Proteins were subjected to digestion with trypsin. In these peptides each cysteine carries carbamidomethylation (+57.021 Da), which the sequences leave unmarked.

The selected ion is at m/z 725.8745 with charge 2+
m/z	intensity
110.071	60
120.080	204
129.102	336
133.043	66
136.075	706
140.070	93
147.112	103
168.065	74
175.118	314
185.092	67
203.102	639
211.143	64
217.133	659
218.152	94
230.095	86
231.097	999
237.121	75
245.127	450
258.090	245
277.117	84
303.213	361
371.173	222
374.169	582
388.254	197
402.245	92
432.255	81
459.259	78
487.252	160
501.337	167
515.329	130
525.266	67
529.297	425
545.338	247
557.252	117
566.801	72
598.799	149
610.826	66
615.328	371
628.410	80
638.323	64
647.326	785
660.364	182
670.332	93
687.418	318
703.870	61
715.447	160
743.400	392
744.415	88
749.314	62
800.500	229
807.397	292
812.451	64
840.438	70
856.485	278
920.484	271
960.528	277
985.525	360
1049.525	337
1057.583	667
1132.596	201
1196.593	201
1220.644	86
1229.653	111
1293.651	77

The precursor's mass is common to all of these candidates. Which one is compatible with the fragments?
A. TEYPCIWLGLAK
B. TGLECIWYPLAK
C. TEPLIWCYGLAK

(A)
Matches (b and y ions) = 12 for A, 2 for B and 6 for C.

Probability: 0.99
Peak identities: 231.097 -> b(2) | 136.075 -> imm. Y | 1057.583 -> y(9) | 203.102 -> a(2) | 529.297 -> y(9)++ | 129.102 -> y(1)-H2O | 687.418 -> y(6) | 960.528 -> y(8) | 800.500 -> y(7) | 371.173 -> internal-PCI | 388.254 -> y(4) | 501.337 -> y(5) | 557.252 -> internal-PCIW | 147.112 -> y(1) | 218.152 -> y(2) | 670.332 -> internal-PCIWL | 1220.644 -> y(10) | 133.043 -> imm. C(cam) | 610.826 -> y(10)++